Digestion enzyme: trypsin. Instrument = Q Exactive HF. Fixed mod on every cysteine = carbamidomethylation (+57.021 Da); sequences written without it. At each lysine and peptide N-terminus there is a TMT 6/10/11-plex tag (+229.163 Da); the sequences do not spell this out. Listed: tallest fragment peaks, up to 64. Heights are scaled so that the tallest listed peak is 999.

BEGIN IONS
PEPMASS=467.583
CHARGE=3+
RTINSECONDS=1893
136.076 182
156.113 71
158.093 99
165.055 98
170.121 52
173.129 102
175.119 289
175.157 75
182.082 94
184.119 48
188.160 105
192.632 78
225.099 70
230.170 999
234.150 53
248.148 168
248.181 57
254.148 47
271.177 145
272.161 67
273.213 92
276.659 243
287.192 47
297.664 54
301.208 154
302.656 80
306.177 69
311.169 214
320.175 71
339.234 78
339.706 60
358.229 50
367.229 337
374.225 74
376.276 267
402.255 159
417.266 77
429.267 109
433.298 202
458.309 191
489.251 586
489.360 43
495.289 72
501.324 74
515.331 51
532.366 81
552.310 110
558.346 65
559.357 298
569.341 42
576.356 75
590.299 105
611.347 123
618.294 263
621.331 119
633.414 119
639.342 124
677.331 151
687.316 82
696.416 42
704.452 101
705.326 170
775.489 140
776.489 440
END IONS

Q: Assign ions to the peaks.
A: {"175.119": "y(1) +R", "458.309": "y(4) +GIL", "559.357": "y(5) +T", "696.416": "y(6) +H", "287.192": "b(1) +G", "374.225": "b(2) +S", "489.251": "b(3) +D", "618.294": "b(4) +E", "705.326": "b(5) +S", "158.093": "y(1)-NH3", "271.177": "y(2)-NH3", "192.632": "y(3)-NH3++", "339.706": "y(6)-H2O++", "687.316": "b(5)-H2O", "590.299": "a(4)", "677.331": "a(5)", "254.148": "int(TGI-H2O)", "272.161": "int(TGI)", "230.170": "cleaved tag"}

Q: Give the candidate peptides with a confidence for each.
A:
#1 GSDESHTGILR (high)

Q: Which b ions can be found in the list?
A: b1, b2, b3, b4 and b5.